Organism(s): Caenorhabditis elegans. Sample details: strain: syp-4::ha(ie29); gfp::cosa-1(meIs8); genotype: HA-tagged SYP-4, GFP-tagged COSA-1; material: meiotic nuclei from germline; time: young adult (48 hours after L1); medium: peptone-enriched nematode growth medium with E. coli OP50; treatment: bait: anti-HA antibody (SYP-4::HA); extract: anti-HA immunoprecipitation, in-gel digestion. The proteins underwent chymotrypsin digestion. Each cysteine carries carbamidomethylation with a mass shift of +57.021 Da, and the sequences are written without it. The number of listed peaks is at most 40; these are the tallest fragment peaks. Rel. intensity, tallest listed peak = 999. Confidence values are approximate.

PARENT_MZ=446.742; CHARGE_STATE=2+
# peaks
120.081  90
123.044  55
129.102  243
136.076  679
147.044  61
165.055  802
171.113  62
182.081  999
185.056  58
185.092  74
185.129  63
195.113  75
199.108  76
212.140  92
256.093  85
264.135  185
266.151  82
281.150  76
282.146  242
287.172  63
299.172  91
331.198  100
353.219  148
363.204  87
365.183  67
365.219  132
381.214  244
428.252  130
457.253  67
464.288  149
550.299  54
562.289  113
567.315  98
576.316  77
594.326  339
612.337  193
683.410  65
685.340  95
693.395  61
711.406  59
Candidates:
1. KTTPPSVY | almost certain, 99%
Modifications: none; Elemental formula: C41H65N9O13; Theoretical neutral mass: 891.4702 Da; Matched intensity: 59%; Bond coverage: 4 of 7; Observed mass: 891.469 Da
Peaks accounted for: 136.076 is immonium Y, 171.113 is int(TP-CO), 182.081 is y1, 185.092 is int(PS), 195.113 is int(PP), 199.108 is int(TP), 212.140 is b2-H2O, 264.135 is int(PPS-H2O), 281.150 is y2, 282.146 is int(PPS), 331.198 is b3, 381.214 is int(PPSV), 428.252 is b4, 562.289 is y5, 594.326 is b6-H2O, 612.337 is b6, 683.410 is a7, 693.395 is b7-H2O, 711.406 is b7